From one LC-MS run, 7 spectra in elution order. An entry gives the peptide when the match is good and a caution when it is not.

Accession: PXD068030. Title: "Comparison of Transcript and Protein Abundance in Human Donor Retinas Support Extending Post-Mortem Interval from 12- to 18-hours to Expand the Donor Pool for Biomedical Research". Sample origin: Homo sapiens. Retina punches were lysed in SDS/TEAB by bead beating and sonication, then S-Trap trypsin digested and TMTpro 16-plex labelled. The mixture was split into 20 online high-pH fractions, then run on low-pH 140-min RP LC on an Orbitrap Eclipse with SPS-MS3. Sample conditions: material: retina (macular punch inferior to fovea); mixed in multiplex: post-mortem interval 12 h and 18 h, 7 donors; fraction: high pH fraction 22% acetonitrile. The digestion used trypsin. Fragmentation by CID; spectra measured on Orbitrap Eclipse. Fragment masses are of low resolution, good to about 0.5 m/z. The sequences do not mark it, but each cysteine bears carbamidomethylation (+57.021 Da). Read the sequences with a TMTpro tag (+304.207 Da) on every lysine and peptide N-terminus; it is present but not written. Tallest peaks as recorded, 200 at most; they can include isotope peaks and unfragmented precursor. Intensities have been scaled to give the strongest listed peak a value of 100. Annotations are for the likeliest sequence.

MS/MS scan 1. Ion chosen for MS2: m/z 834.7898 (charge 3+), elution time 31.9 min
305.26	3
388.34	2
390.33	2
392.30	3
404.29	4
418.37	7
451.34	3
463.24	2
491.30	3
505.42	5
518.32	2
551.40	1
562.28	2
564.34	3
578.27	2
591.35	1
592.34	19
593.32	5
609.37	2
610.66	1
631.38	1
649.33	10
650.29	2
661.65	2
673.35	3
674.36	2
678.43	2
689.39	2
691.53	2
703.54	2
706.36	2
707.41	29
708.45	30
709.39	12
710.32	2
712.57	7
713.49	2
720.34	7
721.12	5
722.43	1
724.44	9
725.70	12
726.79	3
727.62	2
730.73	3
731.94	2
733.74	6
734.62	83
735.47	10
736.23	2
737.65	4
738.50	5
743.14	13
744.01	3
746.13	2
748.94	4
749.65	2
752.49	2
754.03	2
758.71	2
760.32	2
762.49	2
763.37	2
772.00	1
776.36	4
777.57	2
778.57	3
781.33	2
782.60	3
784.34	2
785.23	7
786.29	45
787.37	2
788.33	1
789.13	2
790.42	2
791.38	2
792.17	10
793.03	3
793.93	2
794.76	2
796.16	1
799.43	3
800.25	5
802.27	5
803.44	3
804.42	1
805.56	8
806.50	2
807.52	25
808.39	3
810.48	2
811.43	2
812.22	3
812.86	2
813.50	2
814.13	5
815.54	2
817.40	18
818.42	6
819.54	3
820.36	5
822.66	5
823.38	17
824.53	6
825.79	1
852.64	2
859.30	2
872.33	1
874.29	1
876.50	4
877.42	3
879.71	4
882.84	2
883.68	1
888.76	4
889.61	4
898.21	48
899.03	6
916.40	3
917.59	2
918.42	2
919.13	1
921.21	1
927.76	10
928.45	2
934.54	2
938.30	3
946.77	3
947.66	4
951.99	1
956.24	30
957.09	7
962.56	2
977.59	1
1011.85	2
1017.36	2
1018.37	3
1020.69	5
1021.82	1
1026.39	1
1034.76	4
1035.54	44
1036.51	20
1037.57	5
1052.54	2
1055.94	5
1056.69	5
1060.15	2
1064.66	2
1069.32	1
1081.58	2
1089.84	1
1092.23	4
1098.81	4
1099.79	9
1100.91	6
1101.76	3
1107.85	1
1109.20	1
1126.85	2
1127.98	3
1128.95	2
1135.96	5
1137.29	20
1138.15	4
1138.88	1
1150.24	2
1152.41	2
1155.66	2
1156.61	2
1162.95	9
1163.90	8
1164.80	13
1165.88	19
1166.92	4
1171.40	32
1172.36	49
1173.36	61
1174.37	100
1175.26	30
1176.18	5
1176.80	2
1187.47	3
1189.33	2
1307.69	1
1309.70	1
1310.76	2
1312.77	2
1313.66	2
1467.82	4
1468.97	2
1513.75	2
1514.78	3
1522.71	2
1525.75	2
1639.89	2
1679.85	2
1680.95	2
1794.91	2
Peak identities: {"708.45": "y3 +KEQ", "823.38": "y4 +D", "927.76": "y11^2", "956.24": "y12^2 +G", "1020.69": "y13^2 +E", "392.30": "b1 +S", "463.24": "b2 +A", "592.34": "b3 +E", "649.33": "b4 +G", "898.21": "b12^2", "743.14": "b13^3 +K", "786.29": "b14^3 +E", "564.34": "a3", "725.70": "b9-18^2 or y7-18^2", "734.62": "y7^2 or b9^2", "1035.54": "y6 or b8", "593.32": "b3 13C", "650.29": "b4 13C", "709.39": "y3 13C", "824.53": "y4 13C"}
Best match: SAEGPSTTKPDDKEQ - 99%
Calculated monoisotopic mass: 2501.3431 Da | Error: +1.8 ppm | Intensity explained: 31% | Cleavages seen: 8 of 14

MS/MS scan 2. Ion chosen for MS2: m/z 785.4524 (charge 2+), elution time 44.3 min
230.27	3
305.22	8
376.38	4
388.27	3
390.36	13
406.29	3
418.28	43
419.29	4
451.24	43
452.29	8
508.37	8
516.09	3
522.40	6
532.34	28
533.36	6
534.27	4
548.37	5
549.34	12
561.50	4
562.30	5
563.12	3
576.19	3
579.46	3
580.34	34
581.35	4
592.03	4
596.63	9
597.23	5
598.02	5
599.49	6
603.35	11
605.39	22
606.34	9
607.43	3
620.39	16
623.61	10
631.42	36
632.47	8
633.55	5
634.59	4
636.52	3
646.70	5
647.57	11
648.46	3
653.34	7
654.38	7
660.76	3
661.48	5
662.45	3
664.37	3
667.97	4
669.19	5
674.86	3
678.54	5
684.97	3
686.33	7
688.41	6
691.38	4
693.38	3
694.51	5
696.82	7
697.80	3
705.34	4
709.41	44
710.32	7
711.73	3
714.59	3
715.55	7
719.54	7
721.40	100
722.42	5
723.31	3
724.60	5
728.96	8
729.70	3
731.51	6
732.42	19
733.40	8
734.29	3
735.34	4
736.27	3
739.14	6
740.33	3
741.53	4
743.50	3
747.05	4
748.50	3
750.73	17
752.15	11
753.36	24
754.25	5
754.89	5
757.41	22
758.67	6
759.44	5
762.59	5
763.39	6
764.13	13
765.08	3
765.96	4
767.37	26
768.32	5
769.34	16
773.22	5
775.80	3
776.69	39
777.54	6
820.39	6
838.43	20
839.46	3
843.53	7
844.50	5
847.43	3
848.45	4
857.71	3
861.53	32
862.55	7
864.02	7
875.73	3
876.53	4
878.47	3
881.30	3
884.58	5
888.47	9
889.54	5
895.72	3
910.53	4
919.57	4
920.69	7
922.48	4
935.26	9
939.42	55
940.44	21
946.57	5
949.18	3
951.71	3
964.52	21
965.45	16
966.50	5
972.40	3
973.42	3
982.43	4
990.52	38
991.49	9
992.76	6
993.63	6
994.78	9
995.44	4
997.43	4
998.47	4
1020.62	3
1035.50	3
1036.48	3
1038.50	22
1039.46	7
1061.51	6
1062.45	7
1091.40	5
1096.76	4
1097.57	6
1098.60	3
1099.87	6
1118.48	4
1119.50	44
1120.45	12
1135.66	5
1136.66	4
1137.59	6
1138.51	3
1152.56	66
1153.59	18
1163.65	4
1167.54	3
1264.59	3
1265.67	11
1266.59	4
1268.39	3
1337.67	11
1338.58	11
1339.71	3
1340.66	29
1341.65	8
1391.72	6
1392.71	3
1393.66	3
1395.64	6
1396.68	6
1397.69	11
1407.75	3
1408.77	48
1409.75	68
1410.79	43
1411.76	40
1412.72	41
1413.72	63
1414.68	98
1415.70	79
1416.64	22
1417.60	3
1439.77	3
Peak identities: {"451.24": "y1 +K", "580.34": "y2 +E", "709.41": "y3 +Q[Deamidated]", "838.43": "y4 +E", "939.42": "y5 +T", "1038.50": "y6 +V", "1152.56": "y7 +N", "418.28": "b1 +L", "532.34": "b2 +N", "631.42": "b3 +V", "732.42": "b4 +T", "861.53": "b5 +E", "990.52": "b6 +Q[Deamidated]", "1119.50": "b7 +E", "562.30": "y2-18", "691.38": "y3-18", "820.39": "y4-18", "922.48": "y5-17", "390.36": "a1", "603.35": "a3", "776.69": "parent-18^2", "419.29": "b1 13C", "452.29": "y1 13C", "533.36": "b2 13C", "581.35": "y2 13C", "632.47": "b3 13C", "710.32": "y3 13C", "733.40": "b4 13C", "839.46": "y4 13C", "862.55": "b5 13C", "940.44": "y5 13C", "991.49": "b6 13C", "1039.46": "y6 13C", "1120.45": "b7 13C", "1153.59": "y7 13C"}
Best match: LNVTEQ[Deamidated]EK - 99%
Calculated monoisotopic mass: 1568.8907 Da | Error: -0.3 ppm | Intensity explained: 32% | Cleavages seen: 7 of 7

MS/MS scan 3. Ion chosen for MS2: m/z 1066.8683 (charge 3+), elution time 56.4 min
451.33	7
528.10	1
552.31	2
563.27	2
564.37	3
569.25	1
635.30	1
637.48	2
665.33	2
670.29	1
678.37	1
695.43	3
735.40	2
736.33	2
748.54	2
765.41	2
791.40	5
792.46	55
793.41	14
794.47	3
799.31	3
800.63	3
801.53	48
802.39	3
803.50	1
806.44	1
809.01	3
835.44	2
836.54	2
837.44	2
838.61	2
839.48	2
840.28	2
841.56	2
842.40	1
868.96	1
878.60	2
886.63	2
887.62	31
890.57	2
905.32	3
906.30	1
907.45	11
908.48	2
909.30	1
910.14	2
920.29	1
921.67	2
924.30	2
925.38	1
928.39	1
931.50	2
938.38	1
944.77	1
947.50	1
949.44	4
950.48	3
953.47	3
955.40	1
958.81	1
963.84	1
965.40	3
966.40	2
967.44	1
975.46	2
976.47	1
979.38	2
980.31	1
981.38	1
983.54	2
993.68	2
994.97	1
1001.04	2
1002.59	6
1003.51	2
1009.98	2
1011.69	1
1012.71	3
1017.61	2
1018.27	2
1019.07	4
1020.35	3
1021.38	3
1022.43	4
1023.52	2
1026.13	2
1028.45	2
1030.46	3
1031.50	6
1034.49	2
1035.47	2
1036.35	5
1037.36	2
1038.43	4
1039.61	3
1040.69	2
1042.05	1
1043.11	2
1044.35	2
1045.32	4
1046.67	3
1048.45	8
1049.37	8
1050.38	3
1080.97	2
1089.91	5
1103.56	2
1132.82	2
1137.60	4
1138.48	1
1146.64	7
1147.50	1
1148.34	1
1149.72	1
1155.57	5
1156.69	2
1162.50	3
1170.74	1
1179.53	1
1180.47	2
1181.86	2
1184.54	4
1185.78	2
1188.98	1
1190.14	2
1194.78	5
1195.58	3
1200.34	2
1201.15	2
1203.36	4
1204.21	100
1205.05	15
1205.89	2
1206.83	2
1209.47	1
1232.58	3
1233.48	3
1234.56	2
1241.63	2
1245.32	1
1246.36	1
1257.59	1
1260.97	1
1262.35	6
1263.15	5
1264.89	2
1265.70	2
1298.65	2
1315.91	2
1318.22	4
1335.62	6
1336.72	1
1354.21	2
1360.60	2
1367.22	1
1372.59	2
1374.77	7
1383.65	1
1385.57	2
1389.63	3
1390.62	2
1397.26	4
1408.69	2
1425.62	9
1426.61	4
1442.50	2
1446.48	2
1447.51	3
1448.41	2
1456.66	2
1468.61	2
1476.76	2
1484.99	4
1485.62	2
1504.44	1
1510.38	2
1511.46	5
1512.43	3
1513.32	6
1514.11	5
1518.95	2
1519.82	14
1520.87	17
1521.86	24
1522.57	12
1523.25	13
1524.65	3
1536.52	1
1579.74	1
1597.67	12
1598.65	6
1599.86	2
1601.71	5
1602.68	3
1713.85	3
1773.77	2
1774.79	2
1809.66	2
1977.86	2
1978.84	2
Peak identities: {"451.33": "y1 +K", "564.37": "y2 +I", "792.46": "y5 +GGN", "907.45": "y6 +N[Deamidated]", "1425.62": "y11", "1597.67": "y13 +GD", "905.32": "y15^2 +PD", "983.54": "y16^2 +R", "1019.07": "y17^2 +A", "1397.26": "y23^2", "1049.37": "b6", "1162.50": "b7 +I", "1389.63": "b9 +AR", "1601.71": "b11 +PD", "801.53": "b11^2", "887.62": "b13^2 +GD", "1089.91": "b17^2", "1146.64": "b18^2 +L", "1204.21": "b19^2 +N[Deamidated]", "1232.58": "b20^2 +G", "1318.22": "b22^2 +GN", "1522.57": "y12-18", "1372.59": "b9-17", "793.41": "y5 13C", "908.48": "y6 13C", "1050.38": "b6 13C", "1390.62": "b9 13C", "1426.61": "y11 13C", "1598.65": "y13 13C", "1602.68": "b11 13C"}
Best match: TYTESYIARPDGDCASSLN[Deamidated]GGNIK - 98%
Calculated monoisotopic mass: 3197.5796 Da | Error: +1.1 ppm | Intensity explained: 45% | Cleavages seen: 13 of 23

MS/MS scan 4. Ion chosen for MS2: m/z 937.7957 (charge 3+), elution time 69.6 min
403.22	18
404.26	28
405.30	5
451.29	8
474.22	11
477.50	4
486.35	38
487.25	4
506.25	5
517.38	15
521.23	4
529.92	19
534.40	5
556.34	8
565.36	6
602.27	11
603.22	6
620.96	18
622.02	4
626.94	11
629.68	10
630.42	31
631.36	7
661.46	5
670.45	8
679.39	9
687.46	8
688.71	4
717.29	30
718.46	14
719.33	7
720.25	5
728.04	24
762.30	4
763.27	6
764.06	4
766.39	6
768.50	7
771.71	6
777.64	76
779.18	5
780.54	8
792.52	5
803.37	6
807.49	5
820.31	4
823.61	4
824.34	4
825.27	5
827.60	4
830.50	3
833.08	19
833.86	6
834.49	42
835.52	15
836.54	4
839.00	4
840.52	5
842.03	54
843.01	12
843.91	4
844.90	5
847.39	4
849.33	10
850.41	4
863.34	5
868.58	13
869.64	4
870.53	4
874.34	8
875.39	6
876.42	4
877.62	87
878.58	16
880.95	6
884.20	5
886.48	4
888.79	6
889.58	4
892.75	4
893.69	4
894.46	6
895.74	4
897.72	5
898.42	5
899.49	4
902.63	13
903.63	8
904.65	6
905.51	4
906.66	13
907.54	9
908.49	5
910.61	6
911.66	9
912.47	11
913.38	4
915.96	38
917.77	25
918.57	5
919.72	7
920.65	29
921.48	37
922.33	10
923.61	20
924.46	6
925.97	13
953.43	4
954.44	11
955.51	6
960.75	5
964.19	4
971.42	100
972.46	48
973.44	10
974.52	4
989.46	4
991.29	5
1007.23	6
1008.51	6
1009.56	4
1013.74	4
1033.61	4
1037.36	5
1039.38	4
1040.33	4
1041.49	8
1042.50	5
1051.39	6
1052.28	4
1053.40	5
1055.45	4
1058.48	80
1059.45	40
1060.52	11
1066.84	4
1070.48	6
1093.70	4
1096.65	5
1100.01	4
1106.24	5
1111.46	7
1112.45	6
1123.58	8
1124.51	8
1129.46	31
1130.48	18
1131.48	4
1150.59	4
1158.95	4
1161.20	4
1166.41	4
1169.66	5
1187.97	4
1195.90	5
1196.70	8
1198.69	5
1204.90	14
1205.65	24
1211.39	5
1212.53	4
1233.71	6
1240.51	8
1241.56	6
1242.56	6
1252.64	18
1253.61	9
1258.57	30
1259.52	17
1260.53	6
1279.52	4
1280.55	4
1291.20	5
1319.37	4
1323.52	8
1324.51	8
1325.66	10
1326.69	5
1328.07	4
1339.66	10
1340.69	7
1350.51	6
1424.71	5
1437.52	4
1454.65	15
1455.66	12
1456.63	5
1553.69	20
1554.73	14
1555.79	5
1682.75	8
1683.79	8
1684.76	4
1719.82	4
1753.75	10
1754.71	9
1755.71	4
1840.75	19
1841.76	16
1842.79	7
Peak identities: {"403.22": "y5", "474.22": "y6 +A", "602.27": "y7 +Q", "717.29": "y8 +D", "874.34": "y9 +R[Deamidated]", "971.42": "y10 +P", "486.35": "y10^2", "1058.48": "y11 +S", "529.92": "y11^2", "1129.46": "y12 +A", "1258.57": "y13 +E", "629.68": "y13^2", "679.39": "y14^2 +V", "780.54": "y16^2 +SD", "902.63": "y18^2 +DE", "404.26": "b1 +V", "517.38": "b2 +L", "630.42": "b3 +L", "687.46": "b4 +G", "834.49": "b5 +F", "1008.51": "b7 +SS", "1123.58": "b8 +D", "1252.64": "b9 +E", "626.94": "b9^2", "1339.66": "b10 +S", "1454.65": "b11 +D", "1553.69": "b12 +V", "777.64": "b12^2", "1682.75": "b13 +E", "842.03": "b13^2", "1753.75": "b14 +A", "877.62": "b14^2", "1840.75": "b15 +S", "953.43": "y10-18", "954.44": "y10-17", "1240.51": "y13-18", "833.08": "b13-18^2", "868.58": "b14-18^2", "1204.90": "y24^2 or b20^2", "405.30": "b1 13C", "603.22": "y7 13C", "631.36": "b3 13C", "718.46": "y8 13C", "835.52": "b5 13C", "955.51": "y10-17 13C", "972.46": "y10 13C", "1009.56": "b7 13C", "1059.45": "y11 13C", "1130.48": "y12 13C", "1241.56": "y13-18 13C", "1253.61": "b9 13C", "1259.52": "y13 13C", "1340.69": "b10 13C", "1455.66": "b11 13C", "1554.73": "b12 13C", "1683.79": "b13 13C", "1754.71": "b14 13C", "1841.76": "b15 13C"}
Best match: VLLGFSSDESDVEASPR[Deamidated]DQAGGGGR - 99%
Calculated monoisotopic mass: 2810.3643 Da | Error: +0.3 ppm | Intensity explained: 56% | Cleavages seen: 19 of 24

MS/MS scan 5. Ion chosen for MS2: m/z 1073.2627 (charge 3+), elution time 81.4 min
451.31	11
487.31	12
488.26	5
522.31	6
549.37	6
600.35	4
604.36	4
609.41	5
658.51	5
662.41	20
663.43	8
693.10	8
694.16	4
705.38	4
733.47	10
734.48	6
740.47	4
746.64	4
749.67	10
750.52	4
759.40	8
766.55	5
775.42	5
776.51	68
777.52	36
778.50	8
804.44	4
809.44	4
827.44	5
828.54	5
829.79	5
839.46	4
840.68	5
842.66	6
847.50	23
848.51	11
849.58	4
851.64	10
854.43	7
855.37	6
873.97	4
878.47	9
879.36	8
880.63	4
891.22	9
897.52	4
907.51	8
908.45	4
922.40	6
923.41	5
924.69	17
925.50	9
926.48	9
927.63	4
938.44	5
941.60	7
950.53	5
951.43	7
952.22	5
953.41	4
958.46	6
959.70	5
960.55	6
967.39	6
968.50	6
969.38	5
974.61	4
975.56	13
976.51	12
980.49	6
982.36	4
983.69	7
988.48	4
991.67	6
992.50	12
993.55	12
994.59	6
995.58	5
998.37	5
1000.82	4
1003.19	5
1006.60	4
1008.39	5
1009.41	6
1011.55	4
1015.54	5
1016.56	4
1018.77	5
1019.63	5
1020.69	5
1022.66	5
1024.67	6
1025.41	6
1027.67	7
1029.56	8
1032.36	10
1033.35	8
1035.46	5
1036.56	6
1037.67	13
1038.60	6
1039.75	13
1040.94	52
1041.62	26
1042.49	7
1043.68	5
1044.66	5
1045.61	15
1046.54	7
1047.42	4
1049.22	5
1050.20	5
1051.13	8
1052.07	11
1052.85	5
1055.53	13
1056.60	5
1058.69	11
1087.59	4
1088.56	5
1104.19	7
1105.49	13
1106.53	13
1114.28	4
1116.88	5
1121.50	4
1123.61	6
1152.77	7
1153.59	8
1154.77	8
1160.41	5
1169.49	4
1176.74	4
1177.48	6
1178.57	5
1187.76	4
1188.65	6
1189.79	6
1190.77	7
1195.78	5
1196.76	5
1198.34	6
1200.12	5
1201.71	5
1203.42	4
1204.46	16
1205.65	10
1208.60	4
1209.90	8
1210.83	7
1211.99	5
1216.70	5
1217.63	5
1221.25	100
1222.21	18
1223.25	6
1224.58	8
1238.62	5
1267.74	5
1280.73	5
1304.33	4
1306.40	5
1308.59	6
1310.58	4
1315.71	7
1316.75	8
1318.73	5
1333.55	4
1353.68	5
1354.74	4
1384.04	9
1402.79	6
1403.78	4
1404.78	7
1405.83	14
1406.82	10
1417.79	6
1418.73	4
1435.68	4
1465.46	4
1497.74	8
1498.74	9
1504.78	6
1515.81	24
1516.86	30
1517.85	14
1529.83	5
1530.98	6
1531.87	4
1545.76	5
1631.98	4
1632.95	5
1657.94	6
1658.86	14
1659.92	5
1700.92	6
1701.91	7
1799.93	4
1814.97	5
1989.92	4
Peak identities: {"451.31": "y1 +K", "522.31": "y2 +A", "775.42": "y4 +PR", "975.56": "y6 +EA", "1417.79": "y10", "1516.86": "y11 +V", "1700.92": "y13 +PS", "604.36": "b3 +AEV", "705.38": "b4 +T", "776.51": "b5 +A", "988.48": "b7 +PD", "1087.59": "b8 +V", "1216.70": "b9 +E", "1315.71": "b10 +V", "1402.79": "b11 +S", "1515.81": "b12 +L", "487.31": "b2-18", "1497.74": "b12-18", "749.67": "b12-18^2", "891.22": "b15-18^2", "488.26": "b2-18 13C", "777.52": "b5 13C", "1403.78": "b11 13C", "1418.73": "y10 13C", "1517.85": "y11 13C"}
Best match: AEVTAPDVEVSLPSVEVDVEAPRAK isolated at M+2 - 70% or something unlisted - 30%

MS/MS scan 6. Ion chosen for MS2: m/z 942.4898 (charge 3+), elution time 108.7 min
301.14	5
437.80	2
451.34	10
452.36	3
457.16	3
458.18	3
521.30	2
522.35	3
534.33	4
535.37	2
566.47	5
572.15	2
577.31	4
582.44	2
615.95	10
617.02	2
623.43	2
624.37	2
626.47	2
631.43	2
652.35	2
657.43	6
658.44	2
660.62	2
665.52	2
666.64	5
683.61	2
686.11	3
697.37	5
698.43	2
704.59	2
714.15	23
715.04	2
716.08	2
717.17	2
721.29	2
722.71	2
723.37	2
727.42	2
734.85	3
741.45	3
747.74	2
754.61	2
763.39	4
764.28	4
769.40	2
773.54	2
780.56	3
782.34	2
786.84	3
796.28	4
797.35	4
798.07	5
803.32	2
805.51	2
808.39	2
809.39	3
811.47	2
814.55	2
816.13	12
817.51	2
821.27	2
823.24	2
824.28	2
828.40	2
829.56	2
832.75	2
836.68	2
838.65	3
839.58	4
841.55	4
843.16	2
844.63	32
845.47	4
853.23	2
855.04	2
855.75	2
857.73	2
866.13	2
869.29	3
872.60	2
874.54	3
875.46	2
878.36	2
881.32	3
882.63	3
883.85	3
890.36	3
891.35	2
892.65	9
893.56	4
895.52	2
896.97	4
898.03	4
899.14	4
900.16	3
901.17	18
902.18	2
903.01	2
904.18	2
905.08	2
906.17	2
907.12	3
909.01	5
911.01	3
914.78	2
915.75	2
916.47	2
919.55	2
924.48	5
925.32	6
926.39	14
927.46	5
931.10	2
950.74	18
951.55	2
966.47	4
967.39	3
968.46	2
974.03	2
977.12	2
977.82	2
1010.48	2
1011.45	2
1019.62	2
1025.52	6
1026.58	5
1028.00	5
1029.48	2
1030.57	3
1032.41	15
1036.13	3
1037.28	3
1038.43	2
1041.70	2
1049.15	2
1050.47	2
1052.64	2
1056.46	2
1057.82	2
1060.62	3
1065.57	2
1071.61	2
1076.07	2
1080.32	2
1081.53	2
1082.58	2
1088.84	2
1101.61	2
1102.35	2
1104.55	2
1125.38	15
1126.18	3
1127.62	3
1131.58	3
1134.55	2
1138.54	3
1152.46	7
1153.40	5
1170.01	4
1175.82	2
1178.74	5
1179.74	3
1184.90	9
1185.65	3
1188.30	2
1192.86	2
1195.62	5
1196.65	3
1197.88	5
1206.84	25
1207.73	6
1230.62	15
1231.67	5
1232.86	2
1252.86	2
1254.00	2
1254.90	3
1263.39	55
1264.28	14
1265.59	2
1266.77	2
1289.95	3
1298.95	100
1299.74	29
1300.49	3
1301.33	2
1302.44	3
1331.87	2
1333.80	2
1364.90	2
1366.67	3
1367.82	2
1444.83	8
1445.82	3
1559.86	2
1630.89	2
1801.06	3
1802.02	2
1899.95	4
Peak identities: {"301.14": "y3 +APN", "577.31": "y5 +YL", "763.39": "y7 +DA", "926.39": "y8 +Y", "1025.52": "y9 +V", "1138.54": "y10 +L", "1195.62": "y11 +G", "1266.77": "y12 +A", "874.54": "b6", "1060.62": "b8 +AD", "1131.58": "b9 +A", "1230.62": "b10 +V", "615.95": "b10^2", "1444.83": "b12 +TL", "1630.89": "b14 +DA", "816.13": "b14^2", "844.63": "b15^2 +G", "1801.06": "b16 +L", "901.17": "b16^2", "1899.95": "b17 +V", "950.74": "b17^2", "1125.38": "b20^2 +YDA", "1206.84": "b21^2 +Y", "1263.39": "b22^2 +L", "1298.95": "b23^2 +A", "714.15": "b12-18^2", "875.46": "b6 13C", "1026.58": "y9 13C", "1196.65": "y11 13C", "1231.67": "b10 13C", "1445.82": "b12 13C", "1802.02": "b16 13C"}
Best match: AIAANEADAVTLDAGLVYDAYLAPN - 90%
Calculated monoisotopic mass: 2824.4455 Da | Error: +0.7 ppm | Intensity explained: 45% | Cleavages seen: 15 of 24

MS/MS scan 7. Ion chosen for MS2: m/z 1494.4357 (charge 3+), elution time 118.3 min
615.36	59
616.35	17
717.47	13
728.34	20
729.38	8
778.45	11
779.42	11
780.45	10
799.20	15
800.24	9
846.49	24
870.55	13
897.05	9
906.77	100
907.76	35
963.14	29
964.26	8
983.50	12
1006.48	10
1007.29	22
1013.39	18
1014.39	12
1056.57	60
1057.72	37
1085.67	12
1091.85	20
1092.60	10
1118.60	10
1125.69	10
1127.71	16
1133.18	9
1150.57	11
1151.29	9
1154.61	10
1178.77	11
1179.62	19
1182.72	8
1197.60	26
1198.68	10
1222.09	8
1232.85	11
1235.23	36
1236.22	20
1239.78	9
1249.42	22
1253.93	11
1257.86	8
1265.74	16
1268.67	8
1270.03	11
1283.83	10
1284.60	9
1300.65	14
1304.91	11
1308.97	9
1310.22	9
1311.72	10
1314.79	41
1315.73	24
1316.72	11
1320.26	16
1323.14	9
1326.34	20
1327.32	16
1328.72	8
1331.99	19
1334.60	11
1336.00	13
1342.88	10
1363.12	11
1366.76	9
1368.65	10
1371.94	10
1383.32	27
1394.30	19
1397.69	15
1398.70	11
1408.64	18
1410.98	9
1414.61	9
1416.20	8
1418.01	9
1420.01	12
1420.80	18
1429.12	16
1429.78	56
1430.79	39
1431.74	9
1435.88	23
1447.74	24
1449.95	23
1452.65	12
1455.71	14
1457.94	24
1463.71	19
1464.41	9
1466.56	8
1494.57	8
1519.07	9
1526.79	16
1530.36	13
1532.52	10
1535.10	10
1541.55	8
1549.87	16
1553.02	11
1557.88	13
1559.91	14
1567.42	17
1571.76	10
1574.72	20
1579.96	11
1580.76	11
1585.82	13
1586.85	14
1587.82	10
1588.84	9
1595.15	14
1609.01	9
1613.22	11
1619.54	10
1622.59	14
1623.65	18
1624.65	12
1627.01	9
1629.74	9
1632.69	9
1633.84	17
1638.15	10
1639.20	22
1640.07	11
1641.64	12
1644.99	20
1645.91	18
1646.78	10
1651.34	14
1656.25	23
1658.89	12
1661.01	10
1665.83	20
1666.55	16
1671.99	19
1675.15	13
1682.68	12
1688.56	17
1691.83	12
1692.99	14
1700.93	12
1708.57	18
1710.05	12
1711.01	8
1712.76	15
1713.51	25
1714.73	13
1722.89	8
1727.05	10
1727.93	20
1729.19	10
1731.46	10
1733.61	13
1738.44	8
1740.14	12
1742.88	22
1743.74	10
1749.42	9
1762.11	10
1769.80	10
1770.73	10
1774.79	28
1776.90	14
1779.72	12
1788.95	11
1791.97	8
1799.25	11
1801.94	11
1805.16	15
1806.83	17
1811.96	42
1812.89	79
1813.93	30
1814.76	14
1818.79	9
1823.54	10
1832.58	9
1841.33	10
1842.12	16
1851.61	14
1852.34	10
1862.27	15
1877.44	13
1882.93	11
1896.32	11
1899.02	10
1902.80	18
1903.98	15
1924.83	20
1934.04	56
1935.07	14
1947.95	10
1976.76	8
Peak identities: {"615.36": "y5", "728.34": "y6 +L", "870.55": "y8 +AA", "983.50": "y9 +L", "1314.79": "y12 +PSF", "1429.78": "y13 +D", "1585.82": "y15 +GV", "1811.96": "y17 +PE", "906.77": "y17^2", "1091.85": "y21^2", "717.47": "b4", "846.49": "b5 +E", "1056.57": "b7 +PL", "1644.99": "b13", "1178.77": "b20^2", "1235.23": "b21^2 +I", "1749.42": "b31^2", "616.35": "y5 13C", "729.38": "y6 13C", "1057.72": "b7 13C", "1315.73": "y12 13C", "1430.79": "y13 13C", "1586.85": "y15 13C", "1645.91": "b13 13C"}
Best match: GILEEPLPSTSSEEEDPLAGISLPEGVDPSFLAALPDDIR isolated at M+1 - 90%
Calculated monoisotopic mass: 4479.2757 Da | Intensity explained: 22% | Cleavages seen: 15 of 39